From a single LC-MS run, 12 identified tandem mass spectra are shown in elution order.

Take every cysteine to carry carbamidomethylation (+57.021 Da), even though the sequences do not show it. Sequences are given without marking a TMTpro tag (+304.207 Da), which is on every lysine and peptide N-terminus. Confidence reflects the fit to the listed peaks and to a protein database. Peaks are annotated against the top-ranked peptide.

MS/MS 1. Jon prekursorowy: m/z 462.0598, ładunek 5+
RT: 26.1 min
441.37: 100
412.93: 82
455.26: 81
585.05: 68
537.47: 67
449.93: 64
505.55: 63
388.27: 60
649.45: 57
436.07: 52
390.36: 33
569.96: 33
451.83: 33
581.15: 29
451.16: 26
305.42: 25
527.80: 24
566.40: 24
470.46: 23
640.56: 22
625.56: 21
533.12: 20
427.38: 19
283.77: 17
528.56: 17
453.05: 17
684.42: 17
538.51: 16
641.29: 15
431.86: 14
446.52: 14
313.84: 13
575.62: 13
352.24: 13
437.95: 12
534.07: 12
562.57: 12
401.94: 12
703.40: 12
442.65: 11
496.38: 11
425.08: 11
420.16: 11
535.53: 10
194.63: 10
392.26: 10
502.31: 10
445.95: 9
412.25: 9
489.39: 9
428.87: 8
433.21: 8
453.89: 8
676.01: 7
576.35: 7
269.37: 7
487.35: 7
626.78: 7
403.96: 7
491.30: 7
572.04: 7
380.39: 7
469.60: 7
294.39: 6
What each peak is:
| m/z | ion |
|---|---|
| 566.40 | y2 +DK |
| 703.40 | y3 +H |
| 527.80 | y6++ +DHV |
| 585.05 | y7++ +N |
| 390.36 | y7+++ |
| 649.45 | y8++ +E |
| 392.26 | b1 +S |
| 412.93 | b2++ +K |
| 441.37 | b3++ +G |
| 505.55 | b4++ +Q |
| 569.96 | b5++ +E |
| 684.42 | b7++ +ND |
Match: SKGQENDHVHDK, 99%
Modifications: only the fixed ones
Precursor error: +1.3 ppm
Intensity explained: 36%
Protein: Peptidyl-prolyl cis-trans isomerase G (Ppig, A2AR02)

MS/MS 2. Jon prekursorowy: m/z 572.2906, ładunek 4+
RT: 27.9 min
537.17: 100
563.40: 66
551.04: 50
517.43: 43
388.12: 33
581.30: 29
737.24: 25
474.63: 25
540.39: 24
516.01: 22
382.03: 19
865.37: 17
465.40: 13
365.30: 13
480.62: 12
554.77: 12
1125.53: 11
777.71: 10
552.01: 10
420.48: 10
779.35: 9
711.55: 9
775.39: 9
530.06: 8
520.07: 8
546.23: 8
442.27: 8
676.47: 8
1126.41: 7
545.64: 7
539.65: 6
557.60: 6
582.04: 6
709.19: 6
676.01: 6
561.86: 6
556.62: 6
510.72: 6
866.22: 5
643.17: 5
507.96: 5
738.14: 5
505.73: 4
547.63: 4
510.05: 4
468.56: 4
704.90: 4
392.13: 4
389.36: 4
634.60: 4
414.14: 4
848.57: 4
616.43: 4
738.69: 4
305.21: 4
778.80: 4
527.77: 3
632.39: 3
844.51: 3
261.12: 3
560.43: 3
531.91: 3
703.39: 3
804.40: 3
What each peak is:
| m/z | ion |
|---|---|
| 392.13 | y3 +CGR |
| 737.24 | y6 +CGQ |
| 865.37 | y7 +Q |
| 1125.53 | y9 +PY |
| 563.40 | y9++ |
| 779.35 | y10++ +K |
| 442.27 | b1 +H |
| 365.30 | b4++ +TGE |
| 581.30 | b5++ +K |
| 711.55 | b7++ +PY |
| 474.63 | b7+++ |
| 775.39 | b8++ +Q |
| 517.43 | b8+++ |
| 520.07 | y4 or y10+++ |
| 738.14 | y6 isotope |
| 866.22 | y7 isotope |
| 1126.41 | y9 isotope |
Match: HTGEKPYQCGQCGR, 99%
Modifications: only the fixed ones
Precursor error: +1.9 ppm
Intensity explained: 38%

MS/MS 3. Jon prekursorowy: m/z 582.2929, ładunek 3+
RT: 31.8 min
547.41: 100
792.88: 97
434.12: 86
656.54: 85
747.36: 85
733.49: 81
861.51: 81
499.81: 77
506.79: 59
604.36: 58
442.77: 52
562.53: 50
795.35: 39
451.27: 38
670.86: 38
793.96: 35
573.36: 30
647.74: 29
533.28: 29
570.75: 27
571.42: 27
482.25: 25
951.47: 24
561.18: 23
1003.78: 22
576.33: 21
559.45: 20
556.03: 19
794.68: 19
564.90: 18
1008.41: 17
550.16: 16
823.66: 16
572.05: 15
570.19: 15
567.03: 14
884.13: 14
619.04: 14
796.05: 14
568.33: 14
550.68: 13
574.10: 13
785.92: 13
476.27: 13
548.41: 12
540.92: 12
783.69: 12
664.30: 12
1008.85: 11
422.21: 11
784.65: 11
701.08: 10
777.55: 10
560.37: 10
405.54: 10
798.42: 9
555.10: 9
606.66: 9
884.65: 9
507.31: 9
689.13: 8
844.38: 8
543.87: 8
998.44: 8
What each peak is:
| m/z | ion |
|---|---|
| 533.28 | y4 |
| 604.36 | y5 +A |
| 733.49 | y6 +E |
| 861.51 | y7 +Q |
| 998.44 | y8 +H |
| 499.81 | y8++ |
| 656.54 | y11++ +PSE |
| 434.12 | b1 +E |
| 747.36 | b4 +PSE |
| 442.77 | b5++ +H |
| 506.79 | b6++ +Q |
| 571.42 | b7++ +E |
| 670.86 | b9++ +AQ |
| 785.92 | b11++ +MV |
Match: EPSEHQEAQMVR, 99%
Modifications: only the fixed ones
Precursor error: +1.9 ppm
Intensity explained: 43%
Protein: Leucine-rich repeat, immunoglobulin-like domain and transmembrane domain-containing protein 1 (Lrit1, Q8K099)

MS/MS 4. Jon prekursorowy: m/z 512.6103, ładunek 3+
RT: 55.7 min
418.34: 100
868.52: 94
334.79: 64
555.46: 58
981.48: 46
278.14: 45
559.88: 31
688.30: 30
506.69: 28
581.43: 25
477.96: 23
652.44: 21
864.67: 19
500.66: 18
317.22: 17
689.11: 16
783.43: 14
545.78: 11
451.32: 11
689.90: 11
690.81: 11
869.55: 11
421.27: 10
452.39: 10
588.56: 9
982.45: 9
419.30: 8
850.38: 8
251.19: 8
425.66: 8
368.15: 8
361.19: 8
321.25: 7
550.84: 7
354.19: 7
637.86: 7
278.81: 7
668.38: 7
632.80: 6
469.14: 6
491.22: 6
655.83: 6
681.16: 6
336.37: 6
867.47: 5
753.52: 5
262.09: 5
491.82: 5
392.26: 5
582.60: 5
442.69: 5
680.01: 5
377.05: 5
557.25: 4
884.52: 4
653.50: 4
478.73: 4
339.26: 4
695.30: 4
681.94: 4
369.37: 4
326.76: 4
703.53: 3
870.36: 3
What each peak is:
| m/z | ion |
|---|---|
| 418.34 | y4 |
| 555.46 | y5 +H |
| 278.14 | y5++ |
| 668.38 | y6 +L |
| 334.79 | y6++ |
| 783.43 | y7 +D |
| 392.26 | y7++ |
| 884.52 | y8 +T |
| 581.43 | b2 +FE |
| 652.44 | b3 +A |
| 753.52 | b4 +T |
| 868.52 | b5 +D |
| 981.48 | b6 +L |
| 559.88 | b7++ +H |
| 588.56 | b8++ +G |
| 637.86 | b9++ +V |
| 867.47 | y8-NH3 |
| 506.69 | p-H2O+++ |
| 419.30 | y4 isotope |
| 582.60 | b2 isotope |
| 653.50 | b3 isotope |
| 869.55 | b5 isotope |
| 982.45 | b6 isotope |
Match: FEATDLHGVSR, 99%
Modifications: only the fixed ones
Precursor error: +1.7 ppm
Intensity explained: 63%
Protein: Lengsin (Lgsn, Q8CIX8)

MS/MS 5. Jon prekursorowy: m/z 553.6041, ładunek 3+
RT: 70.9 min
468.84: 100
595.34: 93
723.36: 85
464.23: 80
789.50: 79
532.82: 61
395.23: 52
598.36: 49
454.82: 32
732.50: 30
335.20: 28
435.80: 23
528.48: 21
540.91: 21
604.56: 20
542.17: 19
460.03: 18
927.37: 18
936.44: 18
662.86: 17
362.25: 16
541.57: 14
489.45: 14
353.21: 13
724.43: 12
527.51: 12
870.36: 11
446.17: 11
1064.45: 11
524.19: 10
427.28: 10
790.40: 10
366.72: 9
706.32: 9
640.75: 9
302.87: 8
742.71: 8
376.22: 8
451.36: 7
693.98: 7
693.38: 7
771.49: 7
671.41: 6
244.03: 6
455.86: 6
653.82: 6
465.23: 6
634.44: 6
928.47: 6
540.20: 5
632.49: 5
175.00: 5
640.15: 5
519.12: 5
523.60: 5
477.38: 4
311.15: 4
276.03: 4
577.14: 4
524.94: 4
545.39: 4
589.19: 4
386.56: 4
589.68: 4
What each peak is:
| m/z | ion |
|---|---|
| 335.20 | y2 +CR |
| 464.23 | y3 +E |
| 595.34 | y4 +M |
| 723.36 | y5 +Q |
| 362.25 | y5++ |
| 870.36 | y6 +F |
| 435.80 | y6++ |
| 927.37 | y7 +G |
| 528.48 | y8++ +Q |
| 376.22 | b1 +A |
| 489.45 | b2 +L |
| 604.56 | b3 +D |
| 302.87 | b3++ |
| 732.50 | b4 +Q |
| 789.50 | b5 +G |
| 395.23 | b5++ |
| 936.44 | b6 +F |
| 468.84 | b6++ |
| 532.82 | b7++ +Q |
| 598.36 | b8++ +M |
| 662.86 | b9++ +E |
| 446.17 | y3-H2O |
| 706.32 | y5-NH3 |
| 353.21 | y5-H2O++ |
| 771.49 | b5-H2O |
| 460.03 | b6-H2O++ |
| 465.23 | y3 isotope |
| 724.43 | y5 isotope |
| 790.40 | b5 isotope |
| 928.47 | y7 isotope |
Match: ALDQGFQMECR, 99%
Modifications: only the fixed ones
Precursor error: +1.7 ppm
Intensity explained: 77%
Protein: Retinal guanylyl cyclase 1 (Gucy2e, P52785)

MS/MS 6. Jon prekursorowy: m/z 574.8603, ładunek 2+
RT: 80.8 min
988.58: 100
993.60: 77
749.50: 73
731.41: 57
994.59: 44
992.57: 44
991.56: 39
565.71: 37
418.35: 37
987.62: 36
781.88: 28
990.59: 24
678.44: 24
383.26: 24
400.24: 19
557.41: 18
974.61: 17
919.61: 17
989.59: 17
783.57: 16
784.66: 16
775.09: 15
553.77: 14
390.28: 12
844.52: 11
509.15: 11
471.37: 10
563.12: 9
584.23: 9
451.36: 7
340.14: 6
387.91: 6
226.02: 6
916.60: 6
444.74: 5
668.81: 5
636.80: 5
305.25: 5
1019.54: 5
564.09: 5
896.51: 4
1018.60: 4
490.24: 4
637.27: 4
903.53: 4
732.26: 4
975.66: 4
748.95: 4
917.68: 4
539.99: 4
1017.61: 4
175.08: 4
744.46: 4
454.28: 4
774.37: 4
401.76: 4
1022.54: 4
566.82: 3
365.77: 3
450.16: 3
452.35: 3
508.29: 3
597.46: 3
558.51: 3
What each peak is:
| m/z | ion |
|---|---|
| 175.08 | y1 +R |
| 400.24 | y4 +PGA |
| 471.37 | y5 +A |
| 584.23 | y6 +L |
| 731.41 | y7 +F |
| 418.35 | b1 +L |
| 678.44 | b3 +FL |
| 749.50 | b4 +A |
| 903.53 | b6 +PG |
| 974.61 | b7 +A |
| 383.26 | y4-NH3 |
| 454.28 | y5-NH3 |
| 390.28 | a1 |
| 565.71 | p-H2O++ |
| 732.26 | y7 isotope |
| 975.66 | b7 isotope |
Match: LFLAPGAR, 99%
Modifications: only the fixed ones
Precursor error: +1.9 ppm
Intensity explained: 33%
Protein: Regulator of G-protein signaling 9 (Rgs9, O54828)

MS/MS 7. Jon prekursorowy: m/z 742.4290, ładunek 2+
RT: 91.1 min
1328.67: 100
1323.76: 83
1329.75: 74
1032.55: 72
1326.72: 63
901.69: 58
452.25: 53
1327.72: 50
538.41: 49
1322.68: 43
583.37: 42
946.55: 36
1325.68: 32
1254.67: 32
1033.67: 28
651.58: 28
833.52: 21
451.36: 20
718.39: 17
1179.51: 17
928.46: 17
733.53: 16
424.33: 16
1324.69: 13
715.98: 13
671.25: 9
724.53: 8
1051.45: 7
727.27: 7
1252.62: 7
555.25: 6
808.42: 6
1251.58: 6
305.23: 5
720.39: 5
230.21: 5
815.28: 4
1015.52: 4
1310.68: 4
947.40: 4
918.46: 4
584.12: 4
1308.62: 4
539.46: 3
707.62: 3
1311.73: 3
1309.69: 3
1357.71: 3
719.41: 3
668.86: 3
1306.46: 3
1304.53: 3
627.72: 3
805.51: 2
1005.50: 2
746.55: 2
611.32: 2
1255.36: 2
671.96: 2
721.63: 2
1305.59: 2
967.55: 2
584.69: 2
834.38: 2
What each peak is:
| m/z | ion |
|---|---|
| 451.36 | y1 +K |
| 538.41 | y2 +S |
| 651.58 | y3 +L |
| 901.69 | y5 +YS |
| 1032.55 | y6 +M |
| 452.25 | b1 +F |
| 583.37 | b2 +M |
| 746.55 | b3 +Y |
| 833.52 | b4 +S |
| 946.55 | b5 +L |
| 720.39 | y4-H2O |
| 928.46 | b5-H2O |
| 424.33 | a1 |
| 555.25 | a2 |
| 718.39 | a3 |
| 805.51 | a4 |
| 918.46 | a5 |
| 1005.50 | a6 |
| 733.53 | p-H2O++ |
| 539.46 | y2 isotope |
| 834.38 | b4 isotope |
| 947.40 | b5 isotope |
Match: FMYSLSK, 99%
Modifications: only the fixed ones
Precursor error: +2.2 ppm
Intensity explained: 42%
Protein: Rod cGMP-specific 3',5'-cyclic phosphodiesterase subunit alpha (Pde6a, P27664)

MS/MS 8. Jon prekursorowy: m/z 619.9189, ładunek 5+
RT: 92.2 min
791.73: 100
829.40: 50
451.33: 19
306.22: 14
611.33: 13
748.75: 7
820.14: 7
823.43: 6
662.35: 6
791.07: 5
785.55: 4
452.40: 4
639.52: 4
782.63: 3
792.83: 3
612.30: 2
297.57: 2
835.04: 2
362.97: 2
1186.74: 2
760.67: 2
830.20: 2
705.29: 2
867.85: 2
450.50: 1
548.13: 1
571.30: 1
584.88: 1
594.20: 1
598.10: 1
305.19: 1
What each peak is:
| m/z | ion |
|---|---|
| 451.33 | y1 +K |
| 611.33 | y2 +C |
| 306.22 | y2++ |
| 791.73 | b18+++ |
| 829.40 | b19+++ +L |
| 452.40 | y1 isotope |
| 612.30 | y2 isotope |
Match: CEAFGWHTIIVDGHSVEELCK, 90%
Modifications: only the fixed ones
Precursor error: +2.6 ppm
Intensity explained: 75%
Protein: Transketolase (Tkt, P40142)

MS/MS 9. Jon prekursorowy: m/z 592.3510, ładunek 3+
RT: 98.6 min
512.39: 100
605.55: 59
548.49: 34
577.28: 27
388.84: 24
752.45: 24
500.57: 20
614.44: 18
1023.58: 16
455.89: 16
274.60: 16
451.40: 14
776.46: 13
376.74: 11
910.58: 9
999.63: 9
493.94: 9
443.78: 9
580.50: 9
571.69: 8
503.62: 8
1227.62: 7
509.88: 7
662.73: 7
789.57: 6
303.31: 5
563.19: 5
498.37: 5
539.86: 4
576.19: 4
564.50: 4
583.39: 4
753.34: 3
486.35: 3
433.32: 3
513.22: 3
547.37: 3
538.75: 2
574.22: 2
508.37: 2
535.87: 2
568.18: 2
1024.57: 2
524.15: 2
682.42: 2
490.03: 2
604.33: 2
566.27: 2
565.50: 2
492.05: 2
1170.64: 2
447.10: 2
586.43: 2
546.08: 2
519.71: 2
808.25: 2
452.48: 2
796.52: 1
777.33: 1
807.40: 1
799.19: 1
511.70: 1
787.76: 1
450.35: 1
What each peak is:
| m/z | ion |
|---|---|
| 451.40 | y1 +K |
| 548.49 | y2 +P |
| 605.55 | y3 +G |
| 303.31 | y3++ |
| 752.45 | y4 +F |
| 376.74 | y4++ |
| 547.37 | y7++ +NNL |
| 910.58 | b5 |
| 455.89 | b5++ |
| 1023.58 | b6 +L |
| 512.39 | b6++ |
| 1227.62 | b8 +FG |
| 614.44 | b8++ |
| 452.48 | y1 isotope |
| 753.34 | y4 isotope |
| 1024.57 | b6 isotope |
Match: TLYNNLFGPK, 99%
Modifications: only the fixed ones
Precursor error: +2.1 ppm
Intensity explained: 56%
Protein: Transient receptor potential cation channel subfamily M member 1 (Trpm1, Q2TV84)

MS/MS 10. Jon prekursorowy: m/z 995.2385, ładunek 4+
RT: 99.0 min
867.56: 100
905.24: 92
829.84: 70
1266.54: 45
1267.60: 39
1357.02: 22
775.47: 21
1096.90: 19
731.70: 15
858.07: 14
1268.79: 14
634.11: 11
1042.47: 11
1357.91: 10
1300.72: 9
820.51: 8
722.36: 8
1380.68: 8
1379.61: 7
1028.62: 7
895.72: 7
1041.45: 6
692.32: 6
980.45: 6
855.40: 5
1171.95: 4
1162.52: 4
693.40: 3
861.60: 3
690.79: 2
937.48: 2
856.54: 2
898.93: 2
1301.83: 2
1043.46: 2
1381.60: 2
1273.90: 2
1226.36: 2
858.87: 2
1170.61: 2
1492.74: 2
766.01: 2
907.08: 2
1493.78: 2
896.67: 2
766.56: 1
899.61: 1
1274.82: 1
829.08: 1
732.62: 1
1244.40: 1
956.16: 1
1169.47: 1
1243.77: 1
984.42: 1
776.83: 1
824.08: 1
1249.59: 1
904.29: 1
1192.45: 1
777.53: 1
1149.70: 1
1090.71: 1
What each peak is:
| m/z | ion |
|---|---|
| 692.32 | y5 |
| 855.40 | y6 +Y |
| 1041.45 | y8 +GE |
| 1266.54 | y10 +PQ |
| 1379.61 | y11 +L |
| 1096.90 | b17++ |
| 731.70 | b17+++ |
| 1162.52 | b18++ +M |
| 775.47 | b18+++ |
| 829.84 | b19+++ +Y |
| 867.56 | b20+++ +I |
| 1357.02 | b21++ +L |
| 905.24 | b21+++ |
| 693.40 | y5 isotope |
| 856.54 | y6 isotope |
| 1380.68 | y11 isotope |
Match: VEGGTWAVYERPNFSGHMYILPQGEYPEYQR, 99%
Modifications: only the fixed ones
Precursor error: +2.0 ppm
Intensity explained: 68%
Protein: Gamma-crystallin S (Crygs, O35486)

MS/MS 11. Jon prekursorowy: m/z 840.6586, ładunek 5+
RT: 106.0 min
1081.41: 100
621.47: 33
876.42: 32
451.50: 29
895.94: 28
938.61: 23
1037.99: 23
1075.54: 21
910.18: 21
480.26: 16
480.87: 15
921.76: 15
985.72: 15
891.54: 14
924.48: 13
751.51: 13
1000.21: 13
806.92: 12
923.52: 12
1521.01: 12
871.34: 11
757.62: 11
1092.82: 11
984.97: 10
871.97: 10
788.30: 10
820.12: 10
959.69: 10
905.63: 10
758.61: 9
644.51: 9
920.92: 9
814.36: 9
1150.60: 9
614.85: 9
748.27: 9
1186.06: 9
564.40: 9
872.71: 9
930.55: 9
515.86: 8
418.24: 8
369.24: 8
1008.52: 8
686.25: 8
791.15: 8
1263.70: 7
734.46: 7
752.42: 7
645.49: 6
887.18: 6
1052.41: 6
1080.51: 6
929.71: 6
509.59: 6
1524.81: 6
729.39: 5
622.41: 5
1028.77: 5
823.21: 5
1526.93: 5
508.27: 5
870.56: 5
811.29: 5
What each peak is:
| m/z | ion |
|---|---|
| 451.50 | y1 +K |
| 564.40 | y2 +L |
| 621.47 | y3 +G |
| 734.46 | y4 +L |
| 959.69 | y6 +PQ |
| 480.26 | y6++ |
| 823.21 | y12++ |
| 1008.52 | y16++ |
| 369.24 | b1++ +K |
| 515.86 | b4++ +PPV |
| 806.92 | b9++ |
| 920.92 | b11++ +EV |
| 984.97 | b12++ +Q |
| 1028.77 | b13++ +S |
| 1092.82 | b14++ +Q |
| 1186.06 | b16++ +GE |
| 1524.81 | b8-NH3 |
| 622.41 | y3 isotope |
Match: KPPVPLDWAEVQSQGEANADQQNEPQLGLK, 99%
Modifications: only the fixed ones
Precursor error: +2.0 ppm
Intensity explained: 25%
Protein: SUMO-activating enzyme subunit 2 (Uba2, Q9Z1F9)

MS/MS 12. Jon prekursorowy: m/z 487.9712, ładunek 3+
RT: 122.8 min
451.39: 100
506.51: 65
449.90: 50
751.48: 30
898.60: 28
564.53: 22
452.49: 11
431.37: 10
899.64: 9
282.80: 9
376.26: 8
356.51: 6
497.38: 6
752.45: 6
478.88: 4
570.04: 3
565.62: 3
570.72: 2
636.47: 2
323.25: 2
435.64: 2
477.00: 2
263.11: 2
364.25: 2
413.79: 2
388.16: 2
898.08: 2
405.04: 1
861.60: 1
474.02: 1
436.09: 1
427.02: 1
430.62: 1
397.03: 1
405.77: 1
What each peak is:
| m/z | ion |
|---|---|
| 451.39 | y1 +K |
| 564.53 | y2 +L |
| 282.80 | y2++ |
| 356.51 | y3++ +F |
| 636.47 | b3 +ALF |
| 751.48 | b4 +D |
| 898.60 | b5 +F |
| 449.90 | b5++ |
| 506.51 | b6++ +L |
| 497.38 | b6-H2O++ |
| 452.49 | y1 isotope |
| 565.62 | y2 isotope |
| 752.45 | b4 isotope |
| 899.64 | b5 isotope |
Match: ALFDFLK, 85%; alternatively FVEAFLK, 10%
Different peptides fit this precursor.
Modifications: only the fixed ones
Precursor error: +2.0 ppm
Intensity explained: 87%

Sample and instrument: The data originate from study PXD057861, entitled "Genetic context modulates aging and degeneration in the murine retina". This one is from Mus musculus. Experimental condition: material: retina; mixed conditions: nine mouse strains at 4, 12 and 18 months, both sexes, plus pooled carrier channel. The peptides result from digestion with trypsin. How were the spectra acquired? On Orbitrap Eclipse, using CID. The fragment scans are low resolution (about ±0.5 m/z).